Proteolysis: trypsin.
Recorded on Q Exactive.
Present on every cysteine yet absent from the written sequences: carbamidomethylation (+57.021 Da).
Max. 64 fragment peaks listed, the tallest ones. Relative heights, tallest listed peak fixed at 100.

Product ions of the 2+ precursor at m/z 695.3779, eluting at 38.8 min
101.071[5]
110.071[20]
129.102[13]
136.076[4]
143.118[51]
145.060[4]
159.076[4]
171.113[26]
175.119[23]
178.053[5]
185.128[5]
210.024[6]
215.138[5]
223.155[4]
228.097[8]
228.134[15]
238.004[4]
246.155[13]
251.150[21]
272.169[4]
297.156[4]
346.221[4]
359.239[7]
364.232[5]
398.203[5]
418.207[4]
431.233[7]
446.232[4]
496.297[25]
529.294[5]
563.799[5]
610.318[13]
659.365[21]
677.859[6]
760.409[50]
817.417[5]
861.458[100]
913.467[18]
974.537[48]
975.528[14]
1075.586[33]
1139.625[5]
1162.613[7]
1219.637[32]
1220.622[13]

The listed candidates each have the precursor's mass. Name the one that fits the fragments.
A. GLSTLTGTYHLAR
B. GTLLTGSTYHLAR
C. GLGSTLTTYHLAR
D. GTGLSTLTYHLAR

C, which is GLGSTLTTYHLAR.

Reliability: 0.99
Identified fragments: y1 at 175.119, y2 at 246.155, y3 at 359.239, y4 at 496.297, y5 at 659.365, y6 at 760.409, y7 at 861.458, y7++ at 431.233, y8 at 974.537, y9 at 1075.586, y10 at 1162.613, y11 at 1219.637, y11++ at 610.318, b2 at 171.113, b3 at 228.134, b6 at 529.294, b4-H2O at 297.156, b5-H2O at 398.203, b11-H2O++ at 563.799, a2 at 143.118, internal-GS at 145.060, internal-LA at 185.128, internal-TL at 215.138, internal-HL-CO at 223.155, internal-HL at 251.150, immonium H at 110.071, immonium Y at 136.076